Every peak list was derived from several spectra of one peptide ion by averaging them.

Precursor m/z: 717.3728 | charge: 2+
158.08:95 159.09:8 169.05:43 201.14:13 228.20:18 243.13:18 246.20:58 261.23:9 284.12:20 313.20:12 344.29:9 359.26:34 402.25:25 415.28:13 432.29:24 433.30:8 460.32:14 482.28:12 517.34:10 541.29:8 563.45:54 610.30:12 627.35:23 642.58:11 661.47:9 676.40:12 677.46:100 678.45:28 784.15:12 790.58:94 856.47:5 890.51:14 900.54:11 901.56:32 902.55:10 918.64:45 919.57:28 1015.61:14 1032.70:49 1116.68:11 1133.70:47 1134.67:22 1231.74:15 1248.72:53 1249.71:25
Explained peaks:
y2 246.20
y3 359.26
y5 563.45
y6 677.46
y7 790.58
y8 918.64
y9 1032.70
y10 1133.70
y11 1248.72
b4 402.25
y2-18 228.20
y8-17 901.56
y9-17 1015.61
y10-17 1116.68
y11-17 1231.74
b2-17 169.05
b3-17 284.12
b6-17 627.35
a2 158.08
y6 M+1 678.45
y8-17 M+1 902.55
y8 M+1 919.57
y10 M+1 1134.67
y11 M+1 1249.71
Best hit: NADTNQLNGFIVK
Reliability: high, 99%
Monoisotopic mass: 1432.7310 Da | Intensity explained: 79% | Residues the ladder does not order: N1-A2, G9-F10, V12-K13

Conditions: The sample was prepared from Zea mays. Fragment ions were generated by HCD. Fragment m/z values are accurate only to about 0.5.